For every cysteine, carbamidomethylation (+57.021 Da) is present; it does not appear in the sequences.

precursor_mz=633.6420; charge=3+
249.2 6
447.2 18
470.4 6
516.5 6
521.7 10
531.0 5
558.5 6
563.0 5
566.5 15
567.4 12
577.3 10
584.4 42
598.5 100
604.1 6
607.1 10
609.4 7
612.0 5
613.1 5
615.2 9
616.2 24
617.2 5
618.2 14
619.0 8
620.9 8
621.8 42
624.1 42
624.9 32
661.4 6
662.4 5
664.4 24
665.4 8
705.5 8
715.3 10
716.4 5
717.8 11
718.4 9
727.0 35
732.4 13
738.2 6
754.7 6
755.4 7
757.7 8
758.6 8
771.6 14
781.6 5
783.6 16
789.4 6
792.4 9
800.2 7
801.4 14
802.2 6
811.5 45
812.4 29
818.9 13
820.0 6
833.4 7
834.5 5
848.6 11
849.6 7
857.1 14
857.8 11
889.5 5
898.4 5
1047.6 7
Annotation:
447.2,b4
470.4,y8(2+)
577.3,y5
584.4,y10(2+)
618.2,b11(2+)
664.4,y6
665.4,y6+i
715.3,b7-17
716.4,b7-17+i
727.0,y13(2+)
732.4,b7
792.4,y7
811.5,b8-18
812.4,b8-18+i
833.4,b15(2+)
848.6,y15-18(2+)
857.8,y15(2+)
Assignment: NANFPSTPMFQSPVFSK, confident, 99%
Modified residues: none | Calculated mass: 1897.9033 Da | Explained intensity: 34% | Bonds covered: 8 of 16 | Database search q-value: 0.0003 | Source protein: Uncharacterized protein (A0A8W8ISU9) | Position in protein: 105-121 | Observed mass: 1897.904 Da | Order not shown by the fragments: N1-A2, N3-F4, P5-T7, P8-M9, P13-F15, S16-K17

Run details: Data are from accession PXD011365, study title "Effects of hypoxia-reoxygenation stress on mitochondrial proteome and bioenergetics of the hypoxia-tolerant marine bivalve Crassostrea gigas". Material from Magallana gigas was analysed. Experimental condition: material: gill mitochondria; extract: phosphoprotein-enriched mitochondrial proteins. Protein cleavage by trypsin. Fragment masses are of low resolution, good to about 0.5 m/z.